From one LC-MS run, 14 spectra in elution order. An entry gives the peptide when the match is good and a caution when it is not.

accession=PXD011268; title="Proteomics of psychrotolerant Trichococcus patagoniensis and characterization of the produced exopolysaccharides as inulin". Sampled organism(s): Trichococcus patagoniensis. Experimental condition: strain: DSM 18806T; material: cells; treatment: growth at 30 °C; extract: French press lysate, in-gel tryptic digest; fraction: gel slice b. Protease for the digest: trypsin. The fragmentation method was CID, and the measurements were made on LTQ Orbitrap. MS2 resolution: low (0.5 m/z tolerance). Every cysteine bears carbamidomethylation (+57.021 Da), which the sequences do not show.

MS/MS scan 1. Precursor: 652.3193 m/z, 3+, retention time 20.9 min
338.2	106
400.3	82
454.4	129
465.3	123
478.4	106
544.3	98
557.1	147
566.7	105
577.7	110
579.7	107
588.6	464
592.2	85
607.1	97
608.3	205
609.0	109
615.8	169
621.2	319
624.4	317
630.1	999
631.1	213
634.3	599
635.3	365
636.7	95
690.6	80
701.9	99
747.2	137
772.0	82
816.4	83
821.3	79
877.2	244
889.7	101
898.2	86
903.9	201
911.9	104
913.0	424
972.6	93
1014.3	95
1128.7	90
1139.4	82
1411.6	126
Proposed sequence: EQAPQSVQPEPEEYPVK
P(correct): 90%
Explained intensity: 14% | Neutral mass: 1953.936 Da
Marked peaks: 544.3 y9^2, 608.3 y10^2, 624.4 b6-NH3, 913.0 y16^2

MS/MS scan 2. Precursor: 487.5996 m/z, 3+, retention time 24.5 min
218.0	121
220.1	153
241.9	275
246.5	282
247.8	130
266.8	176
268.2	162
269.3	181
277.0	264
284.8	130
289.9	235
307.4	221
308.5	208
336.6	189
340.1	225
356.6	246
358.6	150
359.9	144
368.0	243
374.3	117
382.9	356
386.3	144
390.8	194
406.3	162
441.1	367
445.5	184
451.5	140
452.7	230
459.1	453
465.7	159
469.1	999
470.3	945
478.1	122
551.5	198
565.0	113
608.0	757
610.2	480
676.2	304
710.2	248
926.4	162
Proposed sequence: none found
Neutral mass: 1459.777 Da

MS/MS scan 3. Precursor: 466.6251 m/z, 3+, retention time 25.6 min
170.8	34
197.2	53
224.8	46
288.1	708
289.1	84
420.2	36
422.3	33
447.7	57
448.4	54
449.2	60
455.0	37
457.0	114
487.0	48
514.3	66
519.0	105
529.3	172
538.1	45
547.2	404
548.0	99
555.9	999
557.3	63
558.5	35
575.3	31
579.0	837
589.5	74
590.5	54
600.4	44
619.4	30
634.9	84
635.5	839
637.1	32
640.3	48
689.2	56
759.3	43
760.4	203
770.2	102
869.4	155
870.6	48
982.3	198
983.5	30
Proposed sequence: KLVGILTNRDLR
P(correct): 80%
Neutral mass: 1396.853 Da
Marked peaks: 288.1 y2, 420.2 b8^2, 529.3 y9^2, 547.2 b10-H2O^2 or b10-NH3^2, 555.9 b10^2, 579.0 y10^2, 635.5 y11^2, 869.4 y7-H2O, 870.6 y7-H2O 13C

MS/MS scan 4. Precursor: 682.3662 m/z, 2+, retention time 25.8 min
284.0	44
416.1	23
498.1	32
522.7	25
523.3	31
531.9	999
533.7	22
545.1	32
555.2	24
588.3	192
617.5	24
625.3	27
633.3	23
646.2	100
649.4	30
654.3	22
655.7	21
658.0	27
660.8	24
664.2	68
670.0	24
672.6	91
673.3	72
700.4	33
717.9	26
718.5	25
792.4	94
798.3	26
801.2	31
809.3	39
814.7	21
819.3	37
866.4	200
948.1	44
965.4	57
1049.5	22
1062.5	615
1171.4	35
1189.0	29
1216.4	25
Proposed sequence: STIPVGYTEQIR
P(correct): 99%
Explained intensity: 79% | Neutral mass: 1362.718 Da
Marked peaks: 284.0 b3-H2O, 416.1 y3, 498.1 b5, 531.9 y9^2, 545.1 y4, 555.2 b6, 588.3 y10^2, 646.2 y5, 673.3 parent-H2O^2, 700.4 b7-H2O, 792.4 y6-NH3, 809.3 y6, 819.3 b8, 866.4 y7, 965.4 y8, 1062.5 y9, 1171.4 b11-H2O

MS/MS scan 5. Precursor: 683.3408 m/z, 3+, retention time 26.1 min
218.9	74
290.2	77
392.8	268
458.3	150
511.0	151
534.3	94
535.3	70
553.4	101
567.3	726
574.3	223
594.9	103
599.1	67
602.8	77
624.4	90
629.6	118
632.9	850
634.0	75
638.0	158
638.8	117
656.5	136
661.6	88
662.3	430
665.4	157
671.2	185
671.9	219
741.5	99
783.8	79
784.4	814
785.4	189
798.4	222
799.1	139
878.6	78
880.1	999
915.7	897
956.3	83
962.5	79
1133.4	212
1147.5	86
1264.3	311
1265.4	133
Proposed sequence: M[Oxidation]AAYNERPAIMPISNPTR
P(correct): 99%
Explained intensity: 70% | Neutral mass: 2047.001 Da
Marked peaks: 218.9 b2, 290.2 b3, 392.8 y7^2, 458.3 y8^2, 511.0 b9^2, 567.3 b5 or b10^2, 574.3 y5, 599.1 y11^2, 632.9 b11^2, 741.5 y13^2, 784.4 y7, 785.4 y7 13C, 798.4 y14^2, 880.1 y15^2, 915.7 y16^2, 1133.4 b10, 1264.3 b11, 1265.4 b11 13C

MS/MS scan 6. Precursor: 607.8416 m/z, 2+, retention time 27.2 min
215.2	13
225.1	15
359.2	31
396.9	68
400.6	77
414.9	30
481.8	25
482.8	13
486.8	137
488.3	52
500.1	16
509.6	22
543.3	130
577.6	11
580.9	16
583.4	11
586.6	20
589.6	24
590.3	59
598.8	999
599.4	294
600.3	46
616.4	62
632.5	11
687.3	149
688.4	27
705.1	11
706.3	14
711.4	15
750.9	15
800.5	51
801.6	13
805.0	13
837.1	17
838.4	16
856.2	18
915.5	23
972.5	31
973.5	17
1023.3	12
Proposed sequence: ELGDIAKEAIR
P(correct): 99%
Explained intensity: 70% | Neutral mass: 1213.669 Da
Marked peaks: 359.2 y3, 400.6 y7^2, 414.9 b4, 486.8 y9^2, 488.3 y4, 543.3 y10^2, 598.8 parent-H2O^2, 616.4 y5, 687.3 y6, 688.4 y6 13C, 800.5 y7, 801.6 y7 13C, 915.5 y8, 972.5 y9, 973.5 y9 13C

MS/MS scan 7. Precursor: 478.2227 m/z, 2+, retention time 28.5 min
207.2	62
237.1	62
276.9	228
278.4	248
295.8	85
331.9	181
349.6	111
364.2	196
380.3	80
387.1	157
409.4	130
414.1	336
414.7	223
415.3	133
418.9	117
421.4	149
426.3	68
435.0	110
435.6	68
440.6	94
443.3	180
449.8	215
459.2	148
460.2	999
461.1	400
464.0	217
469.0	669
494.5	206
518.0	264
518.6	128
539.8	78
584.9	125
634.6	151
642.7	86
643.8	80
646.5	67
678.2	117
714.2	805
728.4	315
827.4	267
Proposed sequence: GAIEFCMK
P(correct): 90%
Explained intensity: 29% | Neutral mass: 954.431 Da
Marked peaks: 414.1 y6^2, 449.8 y7^2, 469.0 parent-H2O^2, 678.2 b6, 714.2 y5, 827.4 y6

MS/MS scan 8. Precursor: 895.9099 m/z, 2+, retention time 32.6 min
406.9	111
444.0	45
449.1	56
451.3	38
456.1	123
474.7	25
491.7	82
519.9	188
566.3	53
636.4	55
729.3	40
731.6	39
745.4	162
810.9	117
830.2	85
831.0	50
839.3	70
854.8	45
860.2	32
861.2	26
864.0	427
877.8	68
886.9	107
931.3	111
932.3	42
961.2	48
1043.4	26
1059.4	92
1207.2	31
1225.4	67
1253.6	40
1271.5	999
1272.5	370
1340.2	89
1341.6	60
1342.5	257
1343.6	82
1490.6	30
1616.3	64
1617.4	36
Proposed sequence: IGMM[Oxidation]APDQTTYDYLR
P(correct): 85%
Alternatives: IGM[Oxidation]MAPDQTTYDYLR, probability 15%
Explained intensity: 72% | Neutral mass: 1789.805 Da
Marked peaks for the leading candidate: 449.1 b4, 451.3 y3, 519.9 b5, 566.3 y4, 636.4 y10^2, 729.3 y5, 745.4 y12^2, 810.9 y13^2, 830.2 y6, 839.3 y14^2, 860.2 b8, 886.9 parent-H2O^2, 931.3 y7, 932.3 y7 13C, 961.2 b9, 1059.4 y8, 1207.2 b11-H2O, 1225.4 b11, 1253.6 y10-H2O, 1271.5 y10, 1272.5 y10 13C, 1340.2 b12, 1342.5 y11, 1343.6 y11 13C

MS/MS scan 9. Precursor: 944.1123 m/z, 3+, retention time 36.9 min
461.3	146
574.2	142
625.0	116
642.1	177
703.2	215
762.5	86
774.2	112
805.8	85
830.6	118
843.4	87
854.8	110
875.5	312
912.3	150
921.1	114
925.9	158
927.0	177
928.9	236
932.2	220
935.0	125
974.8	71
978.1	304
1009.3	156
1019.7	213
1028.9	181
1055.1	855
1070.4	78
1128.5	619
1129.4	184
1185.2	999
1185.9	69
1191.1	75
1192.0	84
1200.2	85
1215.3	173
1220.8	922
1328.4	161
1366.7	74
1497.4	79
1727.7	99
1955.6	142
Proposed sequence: NLGM[Oxidation]PLPENQEEETEEVTAEIAQSR
P(correct): 90%
Explained intensity: 65% | Neutral mass: 2829.315 Da
Marked peaks: 461.3 y4, 574.2 y5, 625.0 b6-NH3, 642.1 b6, 703.2 y6, 774.2 y7, 875.5 y8, 928.9 b16^2, 978.1 b17^2, 1019.7 b18-H2O^2, 1028.9 b18^2, 1055.1 b19-H2O^2, 1185.2 b21^2, 1191.1 y21-H2O^2, 1200.2 y21^2, 1220.8 b22^2, 1328.4 b24^2, 1497.4 b13, 1727.7 b15, 1955.6 b17

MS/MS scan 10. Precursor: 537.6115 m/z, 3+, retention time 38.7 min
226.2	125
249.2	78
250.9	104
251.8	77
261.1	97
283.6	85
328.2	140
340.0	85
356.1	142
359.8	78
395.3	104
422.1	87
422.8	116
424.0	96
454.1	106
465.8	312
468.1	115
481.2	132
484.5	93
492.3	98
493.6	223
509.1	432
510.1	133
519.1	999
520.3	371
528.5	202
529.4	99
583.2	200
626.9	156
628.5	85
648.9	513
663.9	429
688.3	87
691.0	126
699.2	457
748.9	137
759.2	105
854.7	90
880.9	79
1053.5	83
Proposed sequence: GGVAAFIDAEHALDPK
P(correct): 90%
Explained intensity: 23% | Neutral mass: 1609.813 Da
Marked peaks: 226.2 y2-H2O, 328.2 a5, 356.1 b5, 626.9 b13^2, 628.5 y11^2, 663.9 y12^2, 699.2 y13^2, 748.9 y14^2

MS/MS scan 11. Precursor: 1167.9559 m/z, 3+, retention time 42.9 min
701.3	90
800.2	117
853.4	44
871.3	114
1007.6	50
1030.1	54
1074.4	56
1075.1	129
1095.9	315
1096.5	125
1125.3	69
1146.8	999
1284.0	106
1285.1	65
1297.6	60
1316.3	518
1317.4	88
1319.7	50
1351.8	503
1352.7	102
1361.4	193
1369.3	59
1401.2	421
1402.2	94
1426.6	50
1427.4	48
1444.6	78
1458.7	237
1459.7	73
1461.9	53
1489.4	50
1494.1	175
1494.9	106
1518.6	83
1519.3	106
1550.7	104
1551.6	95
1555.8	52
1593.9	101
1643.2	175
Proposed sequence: TDGKLADVAPTM[Oxidation]LDLLNVEKPAEM[Oxidation]TGESLIVKA
P(correct): 90%
Explained intensity: 54% | Neutral mass: 3500.846 Da
Marked peaks: 701.3 b7, 800.2 b8, 853.4 b9-H2O, 871.3 b9, 1095.9 y31^3 or b31^3, 1284.0 b24-H2O^2, 1316.3 y24^2, 1351.8 y25^2, 1361.4 y13, 1401.2 y26^2, 1426.6 b14-H2O, 1444.6 b14, 1458.7 y27^2, 1494.1 y28^2, 1550.7 y29^2, 1643.2 y31^2 or b31^2

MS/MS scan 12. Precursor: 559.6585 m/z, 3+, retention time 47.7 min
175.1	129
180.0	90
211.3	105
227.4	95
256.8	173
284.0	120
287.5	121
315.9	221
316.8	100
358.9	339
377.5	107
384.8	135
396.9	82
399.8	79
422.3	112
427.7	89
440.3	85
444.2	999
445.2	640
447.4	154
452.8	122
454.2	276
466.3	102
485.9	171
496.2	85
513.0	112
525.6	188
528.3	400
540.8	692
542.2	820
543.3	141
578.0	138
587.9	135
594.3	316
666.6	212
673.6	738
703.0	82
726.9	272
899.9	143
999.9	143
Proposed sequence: no confident match
Neutral mass: 1675.954 Da

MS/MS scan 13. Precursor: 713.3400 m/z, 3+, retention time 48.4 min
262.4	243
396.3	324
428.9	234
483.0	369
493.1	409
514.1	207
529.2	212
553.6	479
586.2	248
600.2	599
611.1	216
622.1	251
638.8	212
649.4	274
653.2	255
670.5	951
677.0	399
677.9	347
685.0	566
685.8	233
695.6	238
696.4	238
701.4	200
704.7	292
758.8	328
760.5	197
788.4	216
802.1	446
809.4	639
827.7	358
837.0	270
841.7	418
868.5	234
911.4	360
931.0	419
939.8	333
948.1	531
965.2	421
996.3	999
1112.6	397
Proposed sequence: NHSQQFAEDAAAVFSSMGIK
P(correct): 90%
Explained intensity: 29% | Neutral mass: 2136.998 Da
Marked peaks: 529.2 b9^2, 600.2 b11^2, 622.1 y6, 758.8 b14^2, 802.1 b15^2, 868.5 y8, 911.4 b17^2, 931.0 b18-H2O^2, 939.8 b18^2 or y9, 996.3 b19^2

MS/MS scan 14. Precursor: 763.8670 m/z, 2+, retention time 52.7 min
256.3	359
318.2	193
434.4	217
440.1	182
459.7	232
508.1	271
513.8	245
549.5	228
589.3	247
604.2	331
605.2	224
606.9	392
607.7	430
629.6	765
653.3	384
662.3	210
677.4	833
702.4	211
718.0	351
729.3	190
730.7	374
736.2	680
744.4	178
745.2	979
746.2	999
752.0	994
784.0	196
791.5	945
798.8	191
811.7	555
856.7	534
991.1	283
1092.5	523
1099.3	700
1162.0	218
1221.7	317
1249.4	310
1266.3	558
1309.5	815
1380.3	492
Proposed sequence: MGDMTAELAELFAK
P(correct): 99%
Explained intensity: 25% | Neutral mass: 1525.719 Da
Marked peaks: 508.1 a5, 589.3 b6-H2O or y5-H2O, 606.9 b6 or y5, 736.2 b7, 791.5 y7, 1092.5 y10, 1309.5 b12, 1380.3 b13